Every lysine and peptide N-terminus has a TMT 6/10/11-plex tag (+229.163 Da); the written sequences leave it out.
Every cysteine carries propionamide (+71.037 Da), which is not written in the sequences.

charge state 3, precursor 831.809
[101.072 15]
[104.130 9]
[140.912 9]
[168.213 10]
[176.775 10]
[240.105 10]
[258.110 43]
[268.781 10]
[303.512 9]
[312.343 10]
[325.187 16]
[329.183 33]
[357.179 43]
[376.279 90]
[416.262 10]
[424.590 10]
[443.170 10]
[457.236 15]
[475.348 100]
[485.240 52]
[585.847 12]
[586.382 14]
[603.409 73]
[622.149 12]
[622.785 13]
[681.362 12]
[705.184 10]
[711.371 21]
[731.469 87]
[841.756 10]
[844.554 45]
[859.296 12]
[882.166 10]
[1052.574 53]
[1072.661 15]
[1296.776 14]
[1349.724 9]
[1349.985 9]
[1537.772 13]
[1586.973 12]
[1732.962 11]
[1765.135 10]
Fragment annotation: -
Call: not identified
Observed mass: 2492.405 Da

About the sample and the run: Source species: Mus musculus. The sample: material: brain myelin; mixed conditions: wild type and FA2H knockout at 6, 13 and 17 months. enzyme=trypsin. Acquisition was done on LTQ Orbitrap Velos. Charge deconvolution was applied to those fragments whose charge was readable.